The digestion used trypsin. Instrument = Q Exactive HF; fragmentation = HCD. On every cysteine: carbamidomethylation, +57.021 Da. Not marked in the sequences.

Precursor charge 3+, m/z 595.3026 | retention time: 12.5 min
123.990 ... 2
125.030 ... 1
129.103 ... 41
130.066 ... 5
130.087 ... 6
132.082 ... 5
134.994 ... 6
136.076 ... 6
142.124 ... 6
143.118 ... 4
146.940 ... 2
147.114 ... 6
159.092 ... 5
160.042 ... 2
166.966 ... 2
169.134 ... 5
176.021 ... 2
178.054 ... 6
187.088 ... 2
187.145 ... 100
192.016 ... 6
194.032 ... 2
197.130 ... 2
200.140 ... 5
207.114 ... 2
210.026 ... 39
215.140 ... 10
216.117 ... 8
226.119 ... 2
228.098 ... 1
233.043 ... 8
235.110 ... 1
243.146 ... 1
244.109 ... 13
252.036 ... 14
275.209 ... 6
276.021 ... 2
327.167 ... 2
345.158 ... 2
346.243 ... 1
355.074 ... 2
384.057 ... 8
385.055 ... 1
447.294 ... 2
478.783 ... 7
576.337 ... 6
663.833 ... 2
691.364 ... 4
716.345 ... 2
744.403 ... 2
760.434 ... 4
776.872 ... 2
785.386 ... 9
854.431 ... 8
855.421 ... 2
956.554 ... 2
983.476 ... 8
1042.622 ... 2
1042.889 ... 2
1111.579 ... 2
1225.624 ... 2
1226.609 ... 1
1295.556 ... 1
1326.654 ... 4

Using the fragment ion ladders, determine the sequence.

The 3+ precursor at m/z 595.3026 corresponds to a neutral mass of 1782.886 Da.

y ions, from the C-terminus, starting at water plus a proton (19.018):
y1 147.114: +128.096 = K
y2 275.209: +128.095 = K
y3 346.243: +71.034 = A
y4 447.294: +101.051 = T
y5 576.337: +129.043 = E
y6 691.364: +115.027 = D
y7 854.431: +163.067 = Y
y8 983.476: +129.045 = E
y9 1111.579: +128.103 = K
y10 1225.624: +114.045 = N
y11 1326.654: +101.030 = T
Last y ion to whole peptide (MH+): 457.24 = a stretch that the mass alone does not identify

These steps get as far as {457.24}TNKEYDETAKK, leaving the gaps open.

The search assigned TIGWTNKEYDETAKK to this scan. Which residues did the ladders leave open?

457.24 Da is TIGW, whose residues add up to 457.233.
The peptide's calculated mass is 1782.879 Da.

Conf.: almost certain, 99%
Fragment annotation:
147.114: y(1)
275.209: y(2)
346.243: y(3)
447.294: y(4)
576.337: y(5)
691.364: y(6)
854.431: y(7)
983.476: y(8)
1111.579: y(9)
1225.624: y(10)
1326.654: y(11)
663.833: y(11)++
785.386: y(13)++
215.140: b(2)
129.103: y(1)-H2O
130.087: y(1)-NH3
776.872: y(13)-NH3++
197.130: b(2)-H2O
187.145: a(2)
200.140: internal-AK
243.146: internal-NK
244.109: internal-GW
345.158: internal-GWT
136.076: imm(Y)
159.092: imm(W)